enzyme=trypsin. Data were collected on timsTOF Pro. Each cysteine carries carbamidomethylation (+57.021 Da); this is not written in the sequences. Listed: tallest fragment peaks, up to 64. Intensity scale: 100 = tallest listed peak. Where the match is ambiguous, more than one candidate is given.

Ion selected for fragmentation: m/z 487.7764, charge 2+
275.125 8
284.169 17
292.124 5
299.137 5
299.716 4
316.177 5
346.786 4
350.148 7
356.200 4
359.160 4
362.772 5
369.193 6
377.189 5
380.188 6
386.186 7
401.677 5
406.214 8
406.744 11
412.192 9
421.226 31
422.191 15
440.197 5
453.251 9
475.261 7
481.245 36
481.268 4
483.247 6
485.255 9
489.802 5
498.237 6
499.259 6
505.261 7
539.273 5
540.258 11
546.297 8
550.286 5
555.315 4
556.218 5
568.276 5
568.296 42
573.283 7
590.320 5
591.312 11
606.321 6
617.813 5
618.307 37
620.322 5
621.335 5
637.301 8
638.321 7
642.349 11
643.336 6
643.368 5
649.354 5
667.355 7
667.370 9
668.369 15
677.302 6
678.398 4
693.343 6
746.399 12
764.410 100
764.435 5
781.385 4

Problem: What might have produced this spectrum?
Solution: PIPVFHHK
Probability correct: 99%
Other candidates: none

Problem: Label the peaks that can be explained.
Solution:
y2+: 284.169
y3+: 421.226
y4+: 568.296
y5+: 667.370
y6+: 764.410
y4-H2O+: 550.286
FHH internal: 422.191
PVFHH internal: 618.307